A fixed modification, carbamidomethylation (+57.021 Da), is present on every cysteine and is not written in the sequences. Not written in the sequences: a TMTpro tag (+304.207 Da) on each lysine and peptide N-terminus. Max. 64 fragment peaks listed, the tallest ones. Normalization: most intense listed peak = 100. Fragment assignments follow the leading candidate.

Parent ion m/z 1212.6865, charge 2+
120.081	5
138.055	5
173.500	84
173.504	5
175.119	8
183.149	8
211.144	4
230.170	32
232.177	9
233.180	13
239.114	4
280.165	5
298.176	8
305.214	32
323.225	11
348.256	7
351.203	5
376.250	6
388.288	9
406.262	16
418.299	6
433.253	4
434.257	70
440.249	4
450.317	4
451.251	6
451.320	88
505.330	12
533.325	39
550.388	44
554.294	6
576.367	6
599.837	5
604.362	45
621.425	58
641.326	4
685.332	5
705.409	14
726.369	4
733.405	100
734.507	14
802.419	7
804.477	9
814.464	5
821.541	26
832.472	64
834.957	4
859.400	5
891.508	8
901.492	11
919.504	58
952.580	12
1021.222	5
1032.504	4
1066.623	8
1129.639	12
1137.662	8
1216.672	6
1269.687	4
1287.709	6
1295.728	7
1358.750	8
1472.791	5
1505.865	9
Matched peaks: y1 451.32 | y2 550.39 | y3 621.43 | y4 734.51 | y5 821.54 | y6 952.58 | y7 1066.62 | y8 1137.66 | y10 1295.73 | y12 1505.87 | b1 434.26 | b2 533.33 | b3 604.36 | b4 733.41 | b5 832.47 | b6 919.50 | b8 1129.64 | b9 1216.67 | b10 1287.71 | b11 1358.75 | b12 1472.79 | b5-H2O 814.46 | b6-H2O 901.49 | a1 406.26 | a2 505.33 | a3 576.37 | a4 705.41 | a5 804.48 | a6 891.51 | PL-CO internal 183.15 | PL internal 211.14 | SPL-H2O internal 280.17 | SPL internal 298.18 | PLSAA internal 440.25 | PLSAAN internal 554.29 | tag ion 305.21
ID: EVAEVSPLSAANMSIAVK (very high, 99%)
Mods: only the fixed ones
Calculated mass: 2423.3591 Da
Precursor error: -0.3 ppm
Source protein: Voltage-dependent P/Q-type calcium channel subunit alpha-1A (Cacna1a, P54282)
Residues: 747-764
Organism: Rattus norvegicus
Precursor neutral mass: 2423.358 Da

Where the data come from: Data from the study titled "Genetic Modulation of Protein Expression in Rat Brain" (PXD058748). The sample derives from Rattus norvegicus. The sample: material: whole brain. Digestion enzyme: trypsin. Mass spectrometer: Orbitrap Fusion. Fragmentation method: HCD.